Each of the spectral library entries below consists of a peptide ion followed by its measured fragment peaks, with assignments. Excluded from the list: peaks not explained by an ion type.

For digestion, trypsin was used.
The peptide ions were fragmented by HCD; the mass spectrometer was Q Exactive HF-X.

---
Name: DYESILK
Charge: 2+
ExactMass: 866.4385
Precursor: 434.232
x: [102.057, 129.104, 130.088, 136.078, 147.115, 173.130, 199.074, 201.126, 217.085, 242.190, 251.106, 260.200, 261.091, 279.101, 286.180, 312.160, 330.170, 373.285, 408.144, 460.319, 477.168, 571.353, 589.364, 752.423]
I: [3, 10, 8, 21, 17, 3, 2, 7, 4, 3, 100, 21, 3, 8, 3, 10, 10, 4, 2, 19, 2, 11, 41, 2]
annotation: ["Imm-E", "y1-H2O", "y1-NH3", "Imm-Y", "y1", "internal-SI-CO", "internal-ES-H2O", "internal-SI", "internal-ES", "y2-H2O", "a2", "y2", "b2-H2O", "b2", "y5-H2O^2", "internal-ESI-H2O", "internal-ESI", "y3", "b3", "y4", "b4-H2O", "y5-H2O", "y5", "y6"]
Certainty: 99%

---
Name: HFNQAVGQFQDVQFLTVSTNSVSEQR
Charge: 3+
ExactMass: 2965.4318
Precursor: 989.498
x: [101.073, 120.082, 175.122, 186.090, 215.142, 228.137, 276.136, 303.182, 343.165, 391.165, 432.228, 519.259, 527.240, 598.280, 618.322, 636.803, 686.336, 697.350, 705.360, 750.363, 754.378, 815.385, 819.406, 823.900, 882.434, 920.456, 971.502, 1007.488, 1029.501, 1106.558, 1157.565, 1207.607, 1272.593, 1320.690, 1371.661, 1467.763, 1499.710]
I: [13, 20, 11, 8, 8, 7, 12, 18, 7, 14, 15, 34, 9, 19, 11, 12, 15, 63, 20, 12, 9, 8, 26, 39, 29, 27, 22, 100, 15, 37, 14, 46, 14, 20, 27, 12, 14]
annotation: ["Imm-Q", "Imm-F", "y1", "internal-GQ", "internal-LT", "internal-VQ", "internal-QF", "y2", "internal-QDV", "internal-FQD", "y3", "y4", "b4", "b5", "y5", "b11^2", "b12^2", "b6", "y6", "b13^2", "b7", "b14-NH3^2", "y7", "b14^2", "b8", "y8", "b17-H2O^2", "y9", "b9", "y10", "b10", "y11", "b11", "y12", "b12", "y13", "b13"]
Certainty: 99%

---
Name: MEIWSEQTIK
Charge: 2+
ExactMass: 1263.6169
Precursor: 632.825
x: [101.073, 102.057, 104.055, 129.104, 130.088, 147.115, 159.093, 197.131, 215.142, 233.098, 243.138, 260.201, 261.094, 272.179, 300.174, 361.249, 374.179, 489.311, 618.354, 705.387, 873.462, 891.468, 1004.554, 1133.602]
I: [5, 7, 21, 15, 8, 18, 12, 9, 13, 43, 5, 5, 100, 6, 6, 9, 15, 5, 7, 45, 4, 56, 27, 7]
annotation: ["Imm-Q", "Imm-E", "Imm-M", "y1-H2O", "y1-NH3", "y1", "Imm-W", "internal-TI-H2O", "internal-TI", "a2", "internal-EI", "y2", "b2", "internal-IW-CO", "internal-IW", "y3", "b3", "y4", "y5", "y6", "y7-H2O", "y7", "y8", "y9"]
Certainty: 99%

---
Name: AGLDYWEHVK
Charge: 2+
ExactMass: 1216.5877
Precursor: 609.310
x: [110.073, 129.068, 129.104, 130.088, 136.078, 147.115, 242.153, 246.184, 286.143, 357.181, 383.245, 488.736, 512.289, 545.279, 573.790, 698.371, 861.437, 976.465]
I: [28, 19, 24, 23, 66, 40, 26, 22, 28, 36, 48, 18, 38, 22, 20, 73, 67, 100]
annotation: ["Imm-H", "b2", "y1-H2O", "y1-NH3", "Imm-Y", "y1", "b3", "y2", "internal-GLD", "b4", "y3", "y7^2", "y4", "y8^2", "y9^2", "y5", "y6", "y7"]
Certainty: 99%

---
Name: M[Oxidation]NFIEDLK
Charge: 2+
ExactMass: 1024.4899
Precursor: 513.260
x: [120.083, 129.104, 130.088, 147.115, 260.200, 262.089, 375.224, 409.162, 486.264, 504.274, 617.360, 764.423]
I: [57, 100, 21, 39, 70, 30, 11, 18, 12, 28, 29, 35]
annotation: ["Imm-F", "y1-H2O", "y1-NH3", "y1", "y2", "b2", "y3", "b3", "y4-H2O", "y4", "y5", "y6"]
Certainty: 99%